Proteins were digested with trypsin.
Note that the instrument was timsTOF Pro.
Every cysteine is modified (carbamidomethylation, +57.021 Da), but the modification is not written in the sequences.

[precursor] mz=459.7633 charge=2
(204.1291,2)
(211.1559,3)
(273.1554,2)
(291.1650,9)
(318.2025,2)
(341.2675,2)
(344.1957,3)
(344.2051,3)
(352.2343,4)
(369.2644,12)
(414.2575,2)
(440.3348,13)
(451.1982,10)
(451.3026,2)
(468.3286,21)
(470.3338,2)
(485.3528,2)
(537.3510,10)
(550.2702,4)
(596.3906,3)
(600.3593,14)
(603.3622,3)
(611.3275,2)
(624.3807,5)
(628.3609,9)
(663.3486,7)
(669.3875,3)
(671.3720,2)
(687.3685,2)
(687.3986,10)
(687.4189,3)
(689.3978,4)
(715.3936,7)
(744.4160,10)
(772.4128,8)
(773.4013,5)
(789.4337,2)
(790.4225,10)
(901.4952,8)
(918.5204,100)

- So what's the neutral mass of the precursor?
  Taking the proton mass 1.00728 off the m/z and then multiplying by 2 gives 917.512 Da.

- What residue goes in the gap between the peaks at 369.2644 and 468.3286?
  The gap is 99.0642, which matches valine (V), residue mass 99.0684.

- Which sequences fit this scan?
  RVIVCSGK
Confidence: 0.99

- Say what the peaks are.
  273.1554 [y3-H2O] | 291.1650 [y3] | 341.2675 [a3] | 352.2343 [b3-NH3] | 369.2644 [b3] | 440.3348 [a4] | 451.1982 [y4] | 451.3026 [b4-NH3] | 468.3286 [b4] | 550.2702 [y5] | 611.3275 [b5-NH3] | 628.3609 [b5] | 663.3486 [y6] | 687.3986 [a6] | 715.3936 [b6] | 744.4160 [y7-H2O] | 772.4128 [b7] | 918.5204 [p]

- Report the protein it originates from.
  2-oxoglutarate dehydrogenase E1 component (sucA, A0A0H3C4B5), residues 869 to 876.

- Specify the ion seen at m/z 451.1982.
  Identity of m/z 451.1982: y4 - the last 4 residues (CSGK), charge 1+.

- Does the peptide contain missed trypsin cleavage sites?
  missed=1; after R1.

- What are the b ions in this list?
  b3, b4, b5, b6 and b7.